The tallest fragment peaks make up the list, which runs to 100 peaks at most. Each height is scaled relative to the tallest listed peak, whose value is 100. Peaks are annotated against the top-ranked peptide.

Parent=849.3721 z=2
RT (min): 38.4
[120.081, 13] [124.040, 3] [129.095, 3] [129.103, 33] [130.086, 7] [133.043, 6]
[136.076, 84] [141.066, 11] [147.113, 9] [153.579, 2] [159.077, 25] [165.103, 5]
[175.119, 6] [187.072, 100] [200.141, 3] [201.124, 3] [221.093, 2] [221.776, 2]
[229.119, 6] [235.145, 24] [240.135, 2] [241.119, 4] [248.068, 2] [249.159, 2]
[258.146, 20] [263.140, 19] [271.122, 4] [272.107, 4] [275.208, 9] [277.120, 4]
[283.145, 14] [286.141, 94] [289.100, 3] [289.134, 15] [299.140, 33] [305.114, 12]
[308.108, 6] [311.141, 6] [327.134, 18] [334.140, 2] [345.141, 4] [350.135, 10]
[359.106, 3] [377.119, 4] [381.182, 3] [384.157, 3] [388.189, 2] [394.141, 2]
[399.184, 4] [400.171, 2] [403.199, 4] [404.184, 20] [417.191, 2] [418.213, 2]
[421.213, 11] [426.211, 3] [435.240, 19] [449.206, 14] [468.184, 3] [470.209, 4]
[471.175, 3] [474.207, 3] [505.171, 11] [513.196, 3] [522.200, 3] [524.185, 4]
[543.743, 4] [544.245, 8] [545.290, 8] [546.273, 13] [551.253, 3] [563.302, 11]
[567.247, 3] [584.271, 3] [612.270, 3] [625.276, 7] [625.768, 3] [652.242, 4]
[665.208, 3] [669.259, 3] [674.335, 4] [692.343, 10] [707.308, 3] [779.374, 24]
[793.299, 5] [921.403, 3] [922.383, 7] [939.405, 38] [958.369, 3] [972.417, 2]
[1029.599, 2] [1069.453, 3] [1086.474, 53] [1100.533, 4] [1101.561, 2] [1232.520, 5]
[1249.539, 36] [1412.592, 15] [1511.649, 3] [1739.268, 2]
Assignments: 147.11: y1, 275.21: y2, 435.24: y3, 563.30: y4, 692.34: y5, 779.37: y6, 939.41: y7, 470.21: y7²⁺, 1086.47: y8, 543.74: y8²⁺, 1249.54: y9, 625.28: y9²⁺, 1412.59: y10, 187.07: b2, 286.14: b3, 449.21: b4, 612.27: b5, 129.10: y1-H2O, 130.09: y1-NH3, 418.21: y3-NH3, 545.29: y4-H2O, 546.27: y4-NH3, 674.34: y5-H2O, 381.18: y6-H2O²⁺, 921.40: y7-H2O, 922.38: y7-NH3, 1069.45: y8-NH3, 1232.52: y9-NH3, 159.08: a2, 258.15: a3, 421.21: a4, 584.27: a5, 201.12: int EV-CO, 229.12: int EV, 235.15: int VY-CO, 263.14: int VY, 283.15: int YF-CO, 289.10: int QC[+57.0215], 289.13: int C[+57.0215]K, 299.14: int YY-CO, 308.11: int FC[+57.0215], 311.14: int YF, 327.13: int YY, 345.14: int SEQ, 417.19: int QC[+57.0215]K, 471.18: int YFC[+57.0215], 474.21: int YYF, 505.17: int C[+57.0215]SEQ, 524.19: int FC[+57.0215]SE, 120.08: immonium F, 133.04: immonium C(cam), 136.08: immonium Y
Best candidate: GEVYYFC[+57.0215]SEQC[+57.0215]KK (99%)
Modified residues: carbamidomethylation on C7 and carbamidomethylation on C11; Error: +4.2 ppm; Explained intensity: 82%; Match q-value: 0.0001; Source protein: Copper-transporting P-type ATPase (actP, Q1Q2X0); Protein positions: 78-90; Observed mass: 1696.730 Da

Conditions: Species listed for the study: Candidatus Kuenenia stuttgartensis and Candidatus Brocadia sapporoensis. The sample: material: enrichment culture biomass. Enzymatic digestion was performed using trypsin. Acquired on Q Exactive with HCD.